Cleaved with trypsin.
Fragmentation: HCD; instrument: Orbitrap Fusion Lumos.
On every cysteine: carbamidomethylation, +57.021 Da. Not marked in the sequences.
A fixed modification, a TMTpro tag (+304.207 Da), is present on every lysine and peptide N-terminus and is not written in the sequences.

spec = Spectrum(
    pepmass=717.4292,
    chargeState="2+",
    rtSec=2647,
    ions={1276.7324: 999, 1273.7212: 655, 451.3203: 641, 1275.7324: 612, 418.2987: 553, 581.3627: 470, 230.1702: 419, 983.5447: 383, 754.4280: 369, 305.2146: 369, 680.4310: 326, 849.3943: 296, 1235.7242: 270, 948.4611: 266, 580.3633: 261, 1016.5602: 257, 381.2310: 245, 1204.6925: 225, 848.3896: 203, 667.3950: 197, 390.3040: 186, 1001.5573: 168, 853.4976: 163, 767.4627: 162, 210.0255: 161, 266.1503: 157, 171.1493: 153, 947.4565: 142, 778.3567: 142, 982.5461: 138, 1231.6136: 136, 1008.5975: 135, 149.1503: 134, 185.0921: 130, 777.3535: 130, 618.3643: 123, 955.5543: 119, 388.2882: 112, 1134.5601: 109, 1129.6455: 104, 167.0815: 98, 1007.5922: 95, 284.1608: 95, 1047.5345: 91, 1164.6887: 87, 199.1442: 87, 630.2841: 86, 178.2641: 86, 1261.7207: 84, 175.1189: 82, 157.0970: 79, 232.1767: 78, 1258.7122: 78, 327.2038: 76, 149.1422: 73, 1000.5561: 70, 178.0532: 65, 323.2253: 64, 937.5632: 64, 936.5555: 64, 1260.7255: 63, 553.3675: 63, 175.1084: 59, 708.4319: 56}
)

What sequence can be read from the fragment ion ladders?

Precursor m/z = 717.4292, charge = 2+, neutral mass = 1432.844 Da.

y ladder, read from the C-terminal end, beginning with water plus a proton (19.018):
y1 451.3203: +432.3025 = K(+304.21)
y2 580.3633: +129.0430 = E
y3 667.3950: +87.0317 = S
y4 754.4280: +87.0330 = S
y5 853.4976: +99.0696 = V
y6 1016.5602: +163.0626 = Y
What is left from the last y ion to MH+: 417.29 = L/I with the terminal +304.21

The b series is read from the N-terminus and starts from a proton (1.007):
b1 418.2987: +417.2914 = L/I with the terminal +304.21
b2 581.3627: +163.0640 = Y
b3 680.4310: +99.0683 = V
b4 767.4627: +87.0317 = S
b6 983.5447: +216.0820 = a gap that fits D + T, or E + S (order open)
End of the b ladder to MH+ - H2O: 432.30 = K(+304.21)

The match is LYVSSEK (calculated mass 1432.842 Da). The mass differences alone cannot distinguish L from I.

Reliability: 99%
Ion assignments:
m/z 305.2146: intact tag
m/z 390.3040: a1
m/z 418.2987: b1
m/z 451.3203: y1
m/z 553.3675: a2
m/z 580.3633: y2
m/z 581.3627: b2
m/z 667.3950: y3
m/z 680.4310: b3
m/z 754.4280: y4
m/z 767.4627: b4
m/z 853.4976: y5
m/z 983.5447: b6
m/z 1016.5602: y6